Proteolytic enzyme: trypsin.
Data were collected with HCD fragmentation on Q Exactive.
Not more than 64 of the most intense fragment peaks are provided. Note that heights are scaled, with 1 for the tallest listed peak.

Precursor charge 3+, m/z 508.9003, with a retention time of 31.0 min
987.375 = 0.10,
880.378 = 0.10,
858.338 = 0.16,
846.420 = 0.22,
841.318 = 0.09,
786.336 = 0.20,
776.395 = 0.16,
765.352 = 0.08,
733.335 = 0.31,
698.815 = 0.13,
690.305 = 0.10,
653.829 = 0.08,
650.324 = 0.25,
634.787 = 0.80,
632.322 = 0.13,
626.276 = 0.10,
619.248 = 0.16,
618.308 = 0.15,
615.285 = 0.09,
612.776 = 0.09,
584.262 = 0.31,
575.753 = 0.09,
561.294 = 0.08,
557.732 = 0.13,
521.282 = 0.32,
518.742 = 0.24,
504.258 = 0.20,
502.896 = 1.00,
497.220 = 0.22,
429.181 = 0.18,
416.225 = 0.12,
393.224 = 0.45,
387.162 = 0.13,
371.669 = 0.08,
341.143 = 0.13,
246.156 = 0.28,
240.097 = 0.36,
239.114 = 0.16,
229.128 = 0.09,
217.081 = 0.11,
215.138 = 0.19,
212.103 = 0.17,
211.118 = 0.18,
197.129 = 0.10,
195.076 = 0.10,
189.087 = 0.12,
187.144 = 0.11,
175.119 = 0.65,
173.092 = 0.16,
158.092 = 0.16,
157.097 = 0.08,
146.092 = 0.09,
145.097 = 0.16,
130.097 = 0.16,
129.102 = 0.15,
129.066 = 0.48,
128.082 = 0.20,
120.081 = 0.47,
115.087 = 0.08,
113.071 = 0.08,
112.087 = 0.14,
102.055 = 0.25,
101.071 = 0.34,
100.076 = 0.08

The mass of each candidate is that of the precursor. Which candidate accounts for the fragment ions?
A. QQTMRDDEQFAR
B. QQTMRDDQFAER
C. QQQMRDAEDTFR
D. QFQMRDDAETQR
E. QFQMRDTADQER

A. Compare the matched b and y ions: 11 for A, 9 for B, 3 for C, 2 for D and 2 for E.

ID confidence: 0.99
Fragment ions: 175.119 -> y_1 +R, 246.156 -> y_2 +A, 393.224 -> y_3 +F, 521.282 -> y_4 +Q, 650.324 -> y_5 +E, 765.352 -> y_6 +D, 880.378 -> y_7 +D, 518.742 -> y_8^2+ +R, 584.262 -> y_9^2+ +M, 634.787 -> y_10^2+ +T, 698.815 -> y_11^2+ +Q, 158.092 -> y_1-NH3, 504.258 -> y_4-NH3, 575.753 -> y_9-NH3^2+, 626.276 -> y_10-NH3^2+, 690.305 -> y_11-NH3^2+, 239.114 -> b_2-H2O, 240.097 -> b_2-NH3, 341.143 -> b_3-NH3, 371.669 -> b_6-H2O^2+, 858.338 -> b_7-NH3, 429.181 -> b_7-H2O^2+, 987.375 -> b_8-NH3, 557.732 -> b_9-H2O^2+, 101.071 -> a_1, 229.128 -> a_2, 502.896 -> precursor-H2O^3+, 387.162 -> internal RDD, 102.055 -> imm. E, 112.087 -> imm. R-NH3, 120.081 -> imm. F